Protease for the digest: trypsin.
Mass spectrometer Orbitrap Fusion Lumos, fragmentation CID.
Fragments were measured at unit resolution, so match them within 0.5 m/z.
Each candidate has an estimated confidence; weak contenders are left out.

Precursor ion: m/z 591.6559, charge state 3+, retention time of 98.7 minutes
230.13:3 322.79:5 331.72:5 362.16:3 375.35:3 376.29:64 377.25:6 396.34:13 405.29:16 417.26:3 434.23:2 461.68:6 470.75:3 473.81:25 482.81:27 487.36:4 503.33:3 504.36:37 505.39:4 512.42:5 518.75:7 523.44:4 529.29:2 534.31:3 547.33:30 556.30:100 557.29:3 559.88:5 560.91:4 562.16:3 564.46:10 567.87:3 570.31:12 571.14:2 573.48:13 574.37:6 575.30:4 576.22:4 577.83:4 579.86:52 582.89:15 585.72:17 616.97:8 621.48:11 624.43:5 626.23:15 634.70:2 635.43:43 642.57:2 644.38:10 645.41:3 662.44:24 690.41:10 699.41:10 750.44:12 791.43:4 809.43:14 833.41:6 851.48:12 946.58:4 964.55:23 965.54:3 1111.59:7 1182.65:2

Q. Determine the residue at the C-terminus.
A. K, that is, lysine.

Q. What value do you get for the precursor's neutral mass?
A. Neutral mass: 1771.946 Da; formula: (m/z − 1.00728) × 3.

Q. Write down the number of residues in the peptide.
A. Residue count: 11.

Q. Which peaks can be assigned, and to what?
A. y1 (376.29), y2 (504.36), y4 (662.44), y4++ (331.72), y5 (809.43), y5++ (405.29), y7++ (512.42), b3 (621.48), b4 (750.44), b5 (851.48), b6 (964.55), b6++ (482.81), b7 (1111.59), b7++ (556.30), b8 (1182.65), b9++ (635.43), b10++ (699.41), y2-NH3 (487.36), y3-H2O (573.48), y4-H2O (644.38), y5-H2O (791.43), y5-H2O++ (396.34), y7-H2O++ (503.33), y8-H2O++ (567.87), b5-H2O (833.41), b5-H2O++ (417.26), b6-H2O (946.58), b6-H2O++ (473.81), b7-H2O++ (547.33), b8-H2O++ (582.89), b10-H2O++ (690.41), parent-H2O+++ (585.72), y1 13C (377.25), y2 13C (505.39), b6 13C (965.54)

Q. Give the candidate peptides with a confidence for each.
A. [+229.1629]-DYLETLM[+15.9949]ASQK[+229.1629]
Confidence in the match: firm

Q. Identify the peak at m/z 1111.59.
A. The identity of the m/z 1111.59 peak is b7: the first 7 residues (DYLETLM), charge 1+.

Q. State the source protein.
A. tRNA-dihydrouridine(47) synthase [NAD(P)(+)]-like (DUS3L, Q96G46), residues 609 to 619.

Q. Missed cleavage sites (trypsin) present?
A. No missed cleavages.